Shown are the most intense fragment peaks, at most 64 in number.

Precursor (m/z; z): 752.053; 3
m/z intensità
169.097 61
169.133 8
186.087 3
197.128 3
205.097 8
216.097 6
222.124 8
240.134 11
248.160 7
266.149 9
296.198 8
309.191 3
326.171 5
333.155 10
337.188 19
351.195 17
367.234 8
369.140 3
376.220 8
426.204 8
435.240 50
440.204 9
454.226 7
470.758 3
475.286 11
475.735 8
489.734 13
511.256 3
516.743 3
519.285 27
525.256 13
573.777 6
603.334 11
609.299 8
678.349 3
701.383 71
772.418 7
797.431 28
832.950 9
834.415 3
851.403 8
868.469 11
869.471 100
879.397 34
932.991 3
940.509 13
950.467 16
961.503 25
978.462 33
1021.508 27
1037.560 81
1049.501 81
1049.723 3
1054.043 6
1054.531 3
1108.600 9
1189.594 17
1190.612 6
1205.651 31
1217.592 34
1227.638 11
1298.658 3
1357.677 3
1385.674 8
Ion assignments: no assignments
Sequence: no peptide assigned
Observed mass: 2253.137 Da

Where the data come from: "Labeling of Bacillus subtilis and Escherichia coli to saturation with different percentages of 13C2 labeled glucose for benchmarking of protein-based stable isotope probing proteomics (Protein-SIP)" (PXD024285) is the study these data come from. Species in the dataset: Escherichia coli and Bacillus subtilis subsp. subtilis 6051-HGW. Recorded for this sample: strain: K12; material: cells; medium: M9 minimal medium with glucose; treatment: glucose-2-13C labeling; dose: 0% 13C2 glucose (natural abundance). Protein cleavage by trypsin. Instrument: Q Exactive Plus; fragmentation: HCD.